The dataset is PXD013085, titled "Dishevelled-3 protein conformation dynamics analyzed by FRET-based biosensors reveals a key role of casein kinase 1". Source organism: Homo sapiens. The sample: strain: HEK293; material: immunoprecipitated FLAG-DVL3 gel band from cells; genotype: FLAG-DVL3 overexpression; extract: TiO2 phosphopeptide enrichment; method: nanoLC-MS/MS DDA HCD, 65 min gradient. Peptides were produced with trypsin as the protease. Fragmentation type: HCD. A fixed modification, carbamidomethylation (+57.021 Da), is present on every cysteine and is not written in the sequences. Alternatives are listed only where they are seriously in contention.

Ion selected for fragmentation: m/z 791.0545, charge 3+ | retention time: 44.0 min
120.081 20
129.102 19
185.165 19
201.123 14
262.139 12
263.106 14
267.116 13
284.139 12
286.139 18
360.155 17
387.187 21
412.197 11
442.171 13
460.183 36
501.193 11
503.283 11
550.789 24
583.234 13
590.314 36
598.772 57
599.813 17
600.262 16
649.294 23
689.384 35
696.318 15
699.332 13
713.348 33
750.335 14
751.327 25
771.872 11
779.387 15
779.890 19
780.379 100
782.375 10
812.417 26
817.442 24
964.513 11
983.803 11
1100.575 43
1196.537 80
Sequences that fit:
1. IVNGEEAVPGSW[+31.9898]PWQVSLQDK | long shot
Peak annotations: y1-H2O (129.10), a2 (185.17), int(SL) (201.12), y2 (262.14), int(PW) (284.14), int(PWQ) (412.20), int(PGSW[+31.9898]) (460.18), y4 (503.28), y9^2+ (550.79), y5 (590.31), y6 (689.38), b7-NH3 (696.32), b7 (713.35), y13-NH3^2+ (771.87), y13^2+ (780.38), b8 (812.42), y7 (817.44), y9 (1100.58)